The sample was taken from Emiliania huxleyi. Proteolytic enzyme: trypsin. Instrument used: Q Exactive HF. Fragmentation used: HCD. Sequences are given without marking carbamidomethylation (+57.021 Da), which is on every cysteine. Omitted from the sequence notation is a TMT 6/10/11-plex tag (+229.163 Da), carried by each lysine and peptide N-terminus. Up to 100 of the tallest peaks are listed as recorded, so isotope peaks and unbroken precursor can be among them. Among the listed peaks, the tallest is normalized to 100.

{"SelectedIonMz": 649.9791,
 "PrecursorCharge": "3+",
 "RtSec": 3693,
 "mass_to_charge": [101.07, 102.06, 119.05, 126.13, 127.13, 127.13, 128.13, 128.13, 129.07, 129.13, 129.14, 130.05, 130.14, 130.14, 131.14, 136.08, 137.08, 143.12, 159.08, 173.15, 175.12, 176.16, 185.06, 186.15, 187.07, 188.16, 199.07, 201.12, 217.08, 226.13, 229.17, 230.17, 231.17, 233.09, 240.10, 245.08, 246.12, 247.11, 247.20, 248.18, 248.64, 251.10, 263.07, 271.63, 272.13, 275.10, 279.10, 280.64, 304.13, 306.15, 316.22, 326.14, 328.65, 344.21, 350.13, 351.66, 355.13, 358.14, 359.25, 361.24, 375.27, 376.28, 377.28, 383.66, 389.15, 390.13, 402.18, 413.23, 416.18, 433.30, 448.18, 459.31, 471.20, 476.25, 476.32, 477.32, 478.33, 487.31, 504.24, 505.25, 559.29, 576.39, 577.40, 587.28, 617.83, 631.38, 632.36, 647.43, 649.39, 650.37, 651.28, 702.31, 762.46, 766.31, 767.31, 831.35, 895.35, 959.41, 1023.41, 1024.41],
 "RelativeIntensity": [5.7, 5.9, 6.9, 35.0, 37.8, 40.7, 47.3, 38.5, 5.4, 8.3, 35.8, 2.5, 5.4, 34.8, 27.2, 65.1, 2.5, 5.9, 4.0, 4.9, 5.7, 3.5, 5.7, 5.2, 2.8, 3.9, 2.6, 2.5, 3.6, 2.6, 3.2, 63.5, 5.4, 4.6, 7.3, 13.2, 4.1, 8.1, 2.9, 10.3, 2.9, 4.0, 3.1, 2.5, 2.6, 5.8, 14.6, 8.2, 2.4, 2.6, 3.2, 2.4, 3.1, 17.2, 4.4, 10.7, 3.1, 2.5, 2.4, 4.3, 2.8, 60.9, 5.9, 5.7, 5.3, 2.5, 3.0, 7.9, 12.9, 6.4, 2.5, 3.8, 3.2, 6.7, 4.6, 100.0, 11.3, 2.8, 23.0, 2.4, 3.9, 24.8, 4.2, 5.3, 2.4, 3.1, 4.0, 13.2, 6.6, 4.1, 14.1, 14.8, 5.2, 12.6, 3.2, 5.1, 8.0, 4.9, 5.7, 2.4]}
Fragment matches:
101.07 Imm-Q
102.06 Imm-E
126.13 tag reporter
127.13 tag reporter
127.13 tag reporter
128.13 tag reporter
128.13 tag reporter
129.13 tag reporter
129.14 tag reporter
130.14 tag reporter
130.14 tag reporter
131.14 tag reporter
136.08 Imm-Y
137.08 Imm-Y isotope
159.08 internal DA-CO
187.07 internal DA
201.12 internal VT
217.08 internal DE-CO
230.17 intact tag
231.17 intact tag isotope
245.08 internal DE
251.10 internal YD-CO
263.07 internal M(ox)D
279.10 internal YD
316.22 a(1)+
344.21 b(1)+
350.13 internal YDA
359.25 y(1)-NH3+
376.28 y(1)+
377.28 y(1)+ isotope
459.31 y(2)-H2O+
476.25 a(2)+
477.32 y(2)+
478.33 y(2)+ isotope
504.24 b(2)+
505.25 b(2)+ isotope
576.39 y(3)+
577.40 y(3)+ isotope
587.28 b(3)-CH4SO+
647.43 y(4)+
702.31 b(4)-CH4SO+
762.46 y(5)+
766.31 b(4)+
767.31 b(4)+ isotope
831.35 b(5)-CH4SO+
895.35 b(5)+
959.41 b(6)-CH4SO+
1023.41 b(6)+
1024.41 b(6)+ isotope
Leading candidate: NCM(ox)DEQYDAVTK, almost certain
Mods: oxidation on M3 | Elemental formula: C75[13C]8H132N18[15N]2O29S2 | Monoisotopic mass: 1946.9120 Da | Precursor error: +1.8 ppm | Intensity explained: 78% | Cleavages seen: 10 of 11 | Observed mass: 1946.915 Da | Residues whose order the peaks leave open: M3-D4